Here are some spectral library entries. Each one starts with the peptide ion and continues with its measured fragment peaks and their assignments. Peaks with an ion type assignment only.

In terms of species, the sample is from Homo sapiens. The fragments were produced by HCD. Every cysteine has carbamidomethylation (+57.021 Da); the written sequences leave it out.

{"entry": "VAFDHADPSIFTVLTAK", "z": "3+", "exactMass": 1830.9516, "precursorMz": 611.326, "mz": [1076.629, 1053.490, 1035.484, 940.415, 922.401, 892.546, 822.916, 779.466, 761.449, 756.329, 641.302, 632.395, 570.268, 531.350, 432.282, 381.230, 324.129, 319.197, 314.208, 298.176, 280.165, 261.159, 249.124, 233.165, 221.129, 218.149, 215.138, 201.123, 197.129, 187.144, 185.092, 171.113, 167.082, 157.097, 147.113, 143.118, 130.086, 129.102, 120.081, 110.071], "I": [4, 14, 13, 36, 44, 12, 4, 74, 5, 44, 14, 51, 8, 26, 28, 4, 13, 29, 4, 17, 4, 4, 12, 5, 13, 15, 16, 12, 10, 17, 11, 14, 4, 4, 24, 25, 12, 19, 100, 17], "ann": ["y10", "b10", "b10-H2O", "b9", "b9-H2O", "y8", "y15-NH3 2+", "y7", "y7-H2O", "b7", "b6", "y6", "b5", "y5", "y4", "y7-H2O 2+", "int. DHA", "y3", "int. TVL", "int. PSI", "int. PSI-H2O", "int. IF", "int. FT", "int. IF-CO", "int. FT-CO", "y2", "int. LT", "y2-NH3", "int. LT-H2O", "int. LT-CO", "int. PS", "b2", "int. PS-H2O", "int. PS-CO", "y1", "a2", "y1-NH3", "y1-H2O", "Imm-F", "Imm-H"]}
P(correct): 99%